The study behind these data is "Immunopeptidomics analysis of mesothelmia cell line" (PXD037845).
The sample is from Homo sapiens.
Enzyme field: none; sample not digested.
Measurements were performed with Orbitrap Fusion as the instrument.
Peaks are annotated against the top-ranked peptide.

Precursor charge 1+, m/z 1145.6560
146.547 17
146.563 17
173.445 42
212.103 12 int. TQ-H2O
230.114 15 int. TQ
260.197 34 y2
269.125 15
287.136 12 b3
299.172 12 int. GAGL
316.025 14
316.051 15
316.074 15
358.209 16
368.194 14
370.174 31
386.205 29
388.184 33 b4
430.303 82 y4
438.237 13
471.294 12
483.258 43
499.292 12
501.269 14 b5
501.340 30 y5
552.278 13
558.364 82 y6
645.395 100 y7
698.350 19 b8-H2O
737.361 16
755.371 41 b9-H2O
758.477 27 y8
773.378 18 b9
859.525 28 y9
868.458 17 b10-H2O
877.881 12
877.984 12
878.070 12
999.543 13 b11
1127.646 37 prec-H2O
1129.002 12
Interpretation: GTQTLSGAGLLK (0.99)
Modifications: none
Monoisotopic mass: 1144.6452 Da
Intensity explained: 62%
Bond coverage: 9 of 11
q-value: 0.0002
Protein: Sorting nexin-1 (SNX1, Q13596)
Residues: 275-286
Protein's organism: Homo sapiens